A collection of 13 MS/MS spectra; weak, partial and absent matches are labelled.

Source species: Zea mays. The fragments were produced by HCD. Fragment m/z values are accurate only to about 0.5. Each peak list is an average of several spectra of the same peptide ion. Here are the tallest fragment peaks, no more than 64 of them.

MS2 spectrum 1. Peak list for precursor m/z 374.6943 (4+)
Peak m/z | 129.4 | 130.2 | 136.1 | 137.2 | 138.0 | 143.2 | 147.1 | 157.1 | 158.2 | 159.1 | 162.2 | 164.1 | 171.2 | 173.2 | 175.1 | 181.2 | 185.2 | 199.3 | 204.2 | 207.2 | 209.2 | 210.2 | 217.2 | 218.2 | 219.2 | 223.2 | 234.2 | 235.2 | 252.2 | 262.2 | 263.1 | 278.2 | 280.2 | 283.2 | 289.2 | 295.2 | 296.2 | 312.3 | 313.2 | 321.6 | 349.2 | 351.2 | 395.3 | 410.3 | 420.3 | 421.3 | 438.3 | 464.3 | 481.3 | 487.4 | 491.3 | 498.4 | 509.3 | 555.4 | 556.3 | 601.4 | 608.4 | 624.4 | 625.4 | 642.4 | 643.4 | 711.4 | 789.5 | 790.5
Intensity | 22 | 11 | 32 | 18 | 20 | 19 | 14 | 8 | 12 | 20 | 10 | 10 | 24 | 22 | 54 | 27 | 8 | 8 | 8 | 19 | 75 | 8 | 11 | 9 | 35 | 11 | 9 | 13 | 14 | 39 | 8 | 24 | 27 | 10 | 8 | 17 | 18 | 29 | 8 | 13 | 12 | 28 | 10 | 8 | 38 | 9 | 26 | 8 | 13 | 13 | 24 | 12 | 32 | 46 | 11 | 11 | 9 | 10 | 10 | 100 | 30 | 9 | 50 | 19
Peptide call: HAAASAVVFSGWHR (almost certain, 99%)
Modifications: none
Molecular formula: C68H98N22O17
Theoretical neutral mass: 1494.7480 Da
Cleavages seen: 12 of 13
Order not shown by the fragments: H1-A2
Marked peaks: y5 = 642.4, b2 = 209.2, y1 = 175.1, y6 = 789.5, y4 = 555.4, b3-H2O = 262.2, b5-H2O = 420.3, b6 = 509.3, y5 isotope = 643.4, y2 = 312.3, b4 = 351.2, a2 = 181.2, b3 = 280.2, b5 = 438.3, imm W = 159.1, y6 isotope = 790.5, y2-NH3 = 295.2, y3-NH3 or a6 = 481.3, y3 = 498.4, y1-NH3 = 158.2, y4 isotope = 556.3, y5-NH3 = 625.4, b5-H2O isotope = 421.3, b7 = 608.4, a5 = 410.3

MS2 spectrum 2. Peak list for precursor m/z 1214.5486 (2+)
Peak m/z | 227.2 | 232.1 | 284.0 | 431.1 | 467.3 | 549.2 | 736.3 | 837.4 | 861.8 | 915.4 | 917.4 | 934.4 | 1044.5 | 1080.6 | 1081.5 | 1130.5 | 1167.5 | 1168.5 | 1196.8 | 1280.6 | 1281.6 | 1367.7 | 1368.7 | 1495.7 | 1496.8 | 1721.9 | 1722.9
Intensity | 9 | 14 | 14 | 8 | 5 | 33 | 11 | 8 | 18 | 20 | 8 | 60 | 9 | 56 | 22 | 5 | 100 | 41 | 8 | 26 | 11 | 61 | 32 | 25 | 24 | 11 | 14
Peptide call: FEGDSNGPEGASISFPTSVESTGR (highly likely, 90%)
Modifications: none
Molecular formula: C102H154N28O41
Theoretical neutral mass: 2427.0826 Da
Cleavages seen: 7 of 23
Order not shown by the fragments: F1-G7, P8-A11, F15-V19, E20-T22, G23-R24
Marked peaks: y11 = 1167.5, y13 = 1367.7, y10 = 1080.6, y11 isotope = 1168.5, y5 = 549.2, y13 isotope = 1368.7, y12 = 1280.6, y15 or b15 = 1495.7, y10 isotope = 1081.5, b9-H2O or y9-H2O = 915.4, y17 2+ = 861.8, y17 isotope = 1722.9, y2 = 232.1, y17 = 1721.9, y12 isotope = 1281.6, b11-NH3 = 1044.5, b4-H2O = 431.1, b12-H2O = 1130.5

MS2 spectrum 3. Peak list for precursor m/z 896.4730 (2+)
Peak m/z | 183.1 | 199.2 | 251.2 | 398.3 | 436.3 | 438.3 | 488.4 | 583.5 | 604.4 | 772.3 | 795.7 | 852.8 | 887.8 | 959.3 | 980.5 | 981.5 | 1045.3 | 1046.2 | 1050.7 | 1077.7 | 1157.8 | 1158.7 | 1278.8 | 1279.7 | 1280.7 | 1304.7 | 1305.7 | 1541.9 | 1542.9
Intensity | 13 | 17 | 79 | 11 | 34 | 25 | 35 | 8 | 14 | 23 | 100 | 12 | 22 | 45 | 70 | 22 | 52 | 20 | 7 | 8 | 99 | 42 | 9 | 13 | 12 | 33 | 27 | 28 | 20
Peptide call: HLANWGDSVPQVLVEK (highly likely, 90%)
Modifications: none
Molecular formula: C81H126N22O24
Theoretical neutral mass: 1790.9315 Da
Cleavages seen: 5 of 15
Order not shown by the fragments: H1-L2, A3-N4, W5-V9, Q11-V12, L13-K16
Marked peaks: b2 = 251.2, b9 = 980.5, y4 = 488.4, b4 = 436.3, b12 = 1304.7, y14 = 1541.9, b12 isotope = 1305.7, precursor-H2O 2+ = 887.8, b9 isotope = 981.5, y14 isotope = 1542.9, b5-H2O = 604.4, b10 = 1077.7

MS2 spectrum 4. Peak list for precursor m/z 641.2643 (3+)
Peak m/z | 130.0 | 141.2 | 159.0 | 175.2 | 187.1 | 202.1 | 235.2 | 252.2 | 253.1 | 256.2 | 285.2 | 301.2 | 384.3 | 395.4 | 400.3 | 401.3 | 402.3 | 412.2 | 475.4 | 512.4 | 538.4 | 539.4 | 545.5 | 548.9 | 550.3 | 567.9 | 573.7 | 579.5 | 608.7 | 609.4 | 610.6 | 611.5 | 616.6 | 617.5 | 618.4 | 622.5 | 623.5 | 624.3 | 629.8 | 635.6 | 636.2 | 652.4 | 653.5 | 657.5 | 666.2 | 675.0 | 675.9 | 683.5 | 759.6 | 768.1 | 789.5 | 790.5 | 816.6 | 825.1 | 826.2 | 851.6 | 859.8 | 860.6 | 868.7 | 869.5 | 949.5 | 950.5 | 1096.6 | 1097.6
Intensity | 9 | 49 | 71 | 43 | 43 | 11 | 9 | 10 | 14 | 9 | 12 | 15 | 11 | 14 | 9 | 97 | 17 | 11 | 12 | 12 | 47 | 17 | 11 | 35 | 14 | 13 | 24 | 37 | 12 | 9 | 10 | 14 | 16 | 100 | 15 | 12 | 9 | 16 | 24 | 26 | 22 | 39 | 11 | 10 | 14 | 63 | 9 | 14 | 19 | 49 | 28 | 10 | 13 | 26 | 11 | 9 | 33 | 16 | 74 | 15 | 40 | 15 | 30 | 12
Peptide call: GESNWDHFC(+57.02)HNHPER (almost certain, 99%)
Modifications: carbamidomethylation on C9
Molecular formula: C81H108N28O26S
Theoretical neutral mass: 1920.7710 Da
Cleavages seen: 12 of 14
Order not shown by the fragments: G1-E2, P13-E14
Marked peaks: y9 2+ = 617.5, y3 = 401.3, y13 2+ = 868.7, imm W = 159.0, y10 2+ = 675.0, y11 2+ = 768.1, y4 = 538.4, b2 = 187.1, y1 = 175.2, y7 = 949.5, y5 = 652.4, y13 3+ = 579.5, y8 2+ = 548.9, y8 = 1096.6, y6 = 789.5, y12 2+ = 825.1, y4 isotope = 539.4, y3 isotope = 402.3, y7 isotope = 950.5, y6 2+ = 395.4, y8 isotope = 1097.6, y7 2+ = 475.4, y5 isotope = 653.5, y3-NH3 = 384.3, y6 isotope = 790.5, b3-H2O = 256.2

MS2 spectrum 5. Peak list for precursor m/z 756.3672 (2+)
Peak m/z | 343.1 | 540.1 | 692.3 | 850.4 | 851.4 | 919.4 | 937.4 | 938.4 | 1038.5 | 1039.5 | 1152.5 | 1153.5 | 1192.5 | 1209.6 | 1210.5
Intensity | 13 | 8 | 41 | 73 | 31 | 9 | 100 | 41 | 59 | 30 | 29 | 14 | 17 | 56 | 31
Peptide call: GNMGNTSGTGVLFTR (highly likely, 90%)
Modifications: none
Molecular formula: C62H102N20O22S
Theoretical neutral mass: 1510.7198 Da
Cleavages seen: 6 of 14
Order not shown by the fragments: G1-M3, G8-T9, G10-R15
Marked peaks: y9 = 937.4, y8 = 850.4, y10 = 1038.5, y12 = 1209.6, y9 isotope = 938.4, y6 = 692.3, y12 isotope = 1210.5, y8 isotope = 851.4, y10 isotope = 1039.5, y11 = 1152.5, y12-NH3 = 1192.5, y11 isotope = 1153.5, b4-NH3 = 343.1, y9-H2O = 919.4

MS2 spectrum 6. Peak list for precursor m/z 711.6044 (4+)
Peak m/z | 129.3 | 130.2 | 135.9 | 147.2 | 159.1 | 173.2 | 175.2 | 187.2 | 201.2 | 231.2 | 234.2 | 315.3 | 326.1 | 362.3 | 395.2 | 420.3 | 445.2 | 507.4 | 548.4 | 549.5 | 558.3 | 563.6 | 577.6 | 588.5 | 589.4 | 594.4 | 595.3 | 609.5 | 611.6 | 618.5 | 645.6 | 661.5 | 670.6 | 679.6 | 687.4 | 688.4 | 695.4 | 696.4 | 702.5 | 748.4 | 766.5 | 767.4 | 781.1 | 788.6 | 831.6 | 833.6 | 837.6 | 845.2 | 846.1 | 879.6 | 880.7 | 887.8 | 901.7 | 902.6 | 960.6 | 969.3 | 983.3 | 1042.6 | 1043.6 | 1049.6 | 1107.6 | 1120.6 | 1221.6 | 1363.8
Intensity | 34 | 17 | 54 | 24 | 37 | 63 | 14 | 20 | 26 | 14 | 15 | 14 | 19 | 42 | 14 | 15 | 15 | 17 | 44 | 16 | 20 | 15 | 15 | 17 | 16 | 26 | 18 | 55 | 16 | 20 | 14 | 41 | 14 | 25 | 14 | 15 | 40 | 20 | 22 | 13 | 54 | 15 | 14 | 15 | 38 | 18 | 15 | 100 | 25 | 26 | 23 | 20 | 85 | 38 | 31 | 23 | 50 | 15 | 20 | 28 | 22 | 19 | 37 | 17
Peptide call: KHESSVTSLAWHPNNIYLATSSTDGK (almost certain, 99%)
Modifications: none
Molecular formula: C124H191N35O42
Theoretical neutral mass: 2842.3886 Da
Cleavages seen: 11 of 25
Order not shown by the fragments: K1-E3, S4-H12, P13-N15, T23-G25
Marked peaks: b15 2+ = 845.2, b16 2+ = 901.7, y8 = 766.5, b17 2+ = 983.3, y7 = 695.4, imm W = 159.1, y1-H2O = 129.3, y9 = 879.6, y6 = 594.4, y1 = 147.2, y7 isotope = 696.4, y2-NH3 = 187.2, y5 = 507.4, b12 = 1363.8, y10 = 1042.6, y4 = 420.3, y8 isotope = 767.4, b3 = 395.2, y8-H2O = 748.4

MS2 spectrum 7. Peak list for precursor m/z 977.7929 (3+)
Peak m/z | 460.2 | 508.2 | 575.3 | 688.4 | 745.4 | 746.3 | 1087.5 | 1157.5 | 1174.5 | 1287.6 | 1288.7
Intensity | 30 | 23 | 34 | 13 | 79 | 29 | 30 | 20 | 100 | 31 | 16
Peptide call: GFGFVTYGSAEEVN(+0.98)NAISNLDGIDLDGR (about even, 50%) or GFGFVTYGSAEEVNN(+0.98)AISNLDGIDLDGR (less likely, 35%)
Marked peaks (best match): y11 = 1174.5, y7 = 745.4, y5 = 575.3, y12 = 1287.6, y4 = 460.2, y10 = 1087.5, y7 isotope = 746.3, b5 = 508.2, y11-NH3 = 1157.5, y12 isotope = 1288.7, y6 = 688.4

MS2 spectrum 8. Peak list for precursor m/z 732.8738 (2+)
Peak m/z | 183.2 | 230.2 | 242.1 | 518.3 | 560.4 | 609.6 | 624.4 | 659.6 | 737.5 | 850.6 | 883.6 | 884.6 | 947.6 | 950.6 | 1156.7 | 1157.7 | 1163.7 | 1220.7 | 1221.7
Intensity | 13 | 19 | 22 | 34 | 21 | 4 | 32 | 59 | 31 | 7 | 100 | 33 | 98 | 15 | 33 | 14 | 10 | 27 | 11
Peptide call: FPGSEPILTTQM(+15.99)K (almost certain, 99%)
Modifications: oxidation on M12
Molecular formula: C65H105N15O21S
Theoretical neutral mass: 1463.7330 Da
Cleavages seen: 7 of 12
Order not shown by the fragments: S4-E5, T9-K13
Marked peaks: y8 = 947.6, y12 2+ = 659.6, b5 = 518.3, y5 = 624.4, y6 = 737.5, y11 = 1220.7, y11 isotope = 1221.7, y10 = 1163.7, y7 = 850.6

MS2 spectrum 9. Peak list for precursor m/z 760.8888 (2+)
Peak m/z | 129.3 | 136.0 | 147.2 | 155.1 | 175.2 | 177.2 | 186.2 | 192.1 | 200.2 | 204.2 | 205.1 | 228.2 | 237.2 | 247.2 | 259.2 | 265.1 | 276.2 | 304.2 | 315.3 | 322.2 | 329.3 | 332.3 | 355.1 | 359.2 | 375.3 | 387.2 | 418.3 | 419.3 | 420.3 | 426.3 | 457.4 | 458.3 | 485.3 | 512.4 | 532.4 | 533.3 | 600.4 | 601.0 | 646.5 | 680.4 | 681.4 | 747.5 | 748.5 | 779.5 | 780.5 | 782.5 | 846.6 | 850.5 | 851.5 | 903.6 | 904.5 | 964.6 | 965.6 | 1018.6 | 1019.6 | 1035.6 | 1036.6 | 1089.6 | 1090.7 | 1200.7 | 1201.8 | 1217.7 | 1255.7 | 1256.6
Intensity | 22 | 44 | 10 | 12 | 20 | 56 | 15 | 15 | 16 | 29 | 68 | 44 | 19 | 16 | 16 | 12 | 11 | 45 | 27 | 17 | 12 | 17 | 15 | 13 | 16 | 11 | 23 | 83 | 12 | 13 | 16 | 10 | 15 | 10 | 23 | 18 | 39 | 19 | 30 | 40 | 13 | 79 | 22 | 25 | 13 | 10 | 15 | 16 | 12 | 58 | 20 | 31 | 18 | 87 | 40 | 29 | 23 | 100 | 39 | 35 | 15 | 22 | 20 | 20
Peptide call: GFVQADGVTNISQGK (almost certain, 99%)
Modifications: none
Molecular formula: C65H105N19O23
Theoretical neutral mass: 1519.7631 Da
Cleavages seen: 13 of 14
Order not shown by the fragments: G1-F2
Marked peaks: y11 = 1089.6, y10 = 1018.6, y4 = 419.3, y7 = 747.5, b2 = 205.1, y9 = 903.6, a2 = 177.2, b3 = 304.2, y10 isotope = 1019.6, y11 isotope = 1090.7, b6-H2O = 600.4, y12-NH3 = 1200.7, y6 = 646.5, y2 = 204.2, y5 = 532.4, y12 = 1217.7, y7 isotope = 748.5, y9 isotope = 904.5, y3 = 332.3, y2-H2O = 186.2, y8 = 846.6, b5-H2O = 485.3, y12-NH3 isotope = 1201.8, y4 isotope = 420.3, a3 = 276.2, y1 = 147.2

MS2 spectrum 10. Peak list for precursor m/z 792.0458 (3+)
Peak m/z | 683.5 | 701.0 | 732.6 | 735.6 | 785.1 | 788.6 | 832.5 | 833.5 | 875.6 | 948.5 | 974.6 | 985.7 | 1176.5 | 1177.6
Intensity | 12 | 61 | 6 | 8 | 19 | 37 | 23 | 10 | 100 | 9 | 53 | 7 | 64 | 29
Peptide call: GRVESSTDDNDHSVSGSGTVVLR (about even, 60%)
Marked peaks: y9 = 875.6, b11 = 1176.5, b13 2+ = 701.0, y10 = 974.6, y8 = 788.6, b11 isotope = 1177.6, b8 = 832.5, b15-H2O 2+ = 785.1, b8 isotope = 833.5, b20-H2O 2+ = 985.7

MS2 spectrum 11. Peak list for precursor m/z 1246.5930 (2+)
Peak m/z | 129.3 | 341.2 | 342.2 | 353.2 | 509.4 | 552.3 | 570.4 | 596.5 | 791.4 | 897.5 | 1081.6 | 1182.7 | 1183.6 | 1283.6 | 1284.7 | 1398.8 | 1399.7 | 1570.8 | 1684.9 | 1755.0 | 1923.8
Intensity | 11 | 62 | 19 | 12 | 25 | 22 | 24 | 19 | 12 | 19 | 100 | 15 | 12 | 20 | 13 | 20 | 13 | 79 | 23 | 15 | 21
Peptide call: GSPAAADPAALGDDTTPASETSPAPPK (highly likely, 90%)
Modifications: none
Molecular formula: C105H166N28O42
Theoretical neutral mass: 2491.1714 Da
Cleavages seen: 10 of 26
Order not shown by the fragments: G1-D7, P8-A9, A10-L11, G12-D13, P17-T21, P23-A24, P25-K27
Marked peaks: y11 = 1081.6, y16 = 1570.8, y3 = 341.2, y5 = 509.4, b7 = 570.4, b7-H2O = 552.3, y13 = 1283.6, y14 = 1398.8, y6 = 596.5, y18 = 1755.0, y12 = 1182.7, y13 isotope = 1284.7, y14 isotope = 1399.7, b10-H2O = 791.4, y12 isotope = 1183.6, y1-H2O = 129.3

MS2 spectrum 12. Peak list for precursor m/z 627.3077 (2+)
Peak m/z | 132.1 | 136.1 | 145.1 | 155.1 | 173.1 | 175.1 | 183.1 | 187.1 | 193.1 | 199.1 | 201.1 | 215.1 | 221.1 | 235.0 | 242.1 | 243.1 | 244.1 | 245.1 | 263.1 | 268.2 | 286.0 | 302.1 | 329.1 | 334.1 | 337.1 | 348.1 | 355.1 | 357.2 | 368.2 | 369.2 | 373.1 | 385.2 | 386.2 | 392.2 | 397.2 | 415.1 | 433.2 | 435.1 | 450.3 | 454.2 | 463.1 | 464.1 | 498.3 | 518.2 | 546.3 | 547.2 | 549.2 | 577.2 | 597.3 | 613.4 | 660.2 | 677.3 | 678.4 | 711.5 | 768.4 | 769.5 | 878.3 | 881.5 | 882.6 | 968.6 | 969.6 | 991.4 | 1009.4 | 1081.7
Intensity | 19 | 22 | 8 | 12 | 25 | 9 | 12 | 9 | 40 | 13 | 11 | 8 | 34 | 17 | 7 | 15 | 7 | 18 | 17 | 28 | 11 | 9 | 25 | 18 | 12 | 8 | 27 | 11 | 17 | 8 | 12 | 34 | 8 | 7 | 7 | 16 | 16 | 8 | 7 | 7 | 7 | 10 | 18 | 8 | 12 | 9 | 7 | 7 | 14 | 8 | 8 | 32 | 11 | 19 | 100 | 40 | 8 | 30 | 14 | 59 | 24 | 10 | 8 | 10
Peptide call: GYIENPTSM(+15.99)LL (almost certain, 99%)
Modifications: oxidation on M9
Molecular formula: C55H88N12O19S
Theoretical neutral mass: 1252.6009 Da
Cleavages seen: 7 of 10
Order not shown by the fragments: G1-Y2, P6-S8
Marked peaks: a2 = 193.1, b2 = 221.1, y6 = 677.3, imm Y = 136.1, y1 = 132.1, b3 = 334.1, y2 = 245.1, y6 isotope = 678.4, b9-H2O = 991.4, a4 = 435.1, b9 = 1009.4, y3 = 392.2, b4 = 463.1, a5 = 549.2, b5 = 577.2

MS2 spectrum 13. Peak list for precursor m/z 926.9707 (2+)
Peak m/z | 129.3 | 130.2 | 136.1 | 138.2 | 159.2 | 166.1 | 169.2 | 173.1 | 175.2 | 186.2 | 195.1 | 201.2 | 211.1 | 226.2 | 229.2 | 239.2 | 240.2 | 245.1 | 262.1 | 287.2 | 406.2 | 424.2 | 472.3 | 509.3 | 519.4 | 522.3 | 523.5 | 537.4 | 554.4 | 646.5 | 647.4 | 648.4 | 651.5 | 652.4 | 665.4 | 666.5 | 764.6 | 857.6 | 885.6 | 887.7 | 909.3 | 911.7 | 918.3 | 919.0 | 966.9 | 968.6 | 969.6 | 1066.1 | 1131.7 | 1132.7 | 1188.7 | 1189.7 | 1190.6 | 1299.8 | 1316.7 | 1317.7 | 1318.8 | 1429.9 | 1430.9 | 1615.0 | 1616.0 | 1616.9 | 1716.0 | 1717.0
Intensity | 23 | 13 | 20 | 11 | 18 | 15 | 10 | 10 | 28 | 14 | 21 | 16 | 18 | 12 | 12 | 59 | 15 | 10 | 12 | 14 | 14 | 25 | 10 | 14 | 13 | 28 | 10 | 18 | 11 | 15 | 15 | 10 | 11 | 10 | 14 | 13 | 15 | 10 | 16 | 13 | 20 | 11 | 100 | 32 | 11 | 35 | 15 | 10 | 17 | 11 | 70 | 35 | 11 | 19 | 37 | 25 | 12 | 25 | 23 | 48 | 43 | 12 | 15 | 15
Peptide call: HTGQLQGYGFIEFISR (almost certain, 99%)
Modifications: none
Molecular formula: C85H125N23O24
Theoretical neutral mass: 1851.9268 Da
Cleavages seen: 13 of 15
Order not shown by the fragments: G3-Q4, F13-I14
Marked peaks: precursor-H2O 2+ = 918.3, y10 = 1188.7, b2 = 239.2, y14 = 1615.0, y14 isotope = 1616.0, y11 = 1316.7, y10 isotope = 1189.7, y8 = 968.6, y1 = 175.2, y4 = 522.3, y12 = 1429.9, b4 = 424.2, y11 isotope = 1317.7, y12 isotope = 1430.9, imm Y = 136.1, y11-NH3 = 1299.8, b5 = 537.4, a2 = 211.1, y9 = 1131.7, b8 = 885.6, b6-H2O = 647.4, y8 isotope = 969.6, y6 = 764.6, y15 = 1716.0, y15 isotope = 1717.0, b6 = 665.4, b4-H2O = 406.2, a5 = 509.3, b5-H2O = 519.4, y2 = 262.1, y5 = 651.5, y9 isotope = 1132.7, y7 = 911.7, y4 isotope = 523.5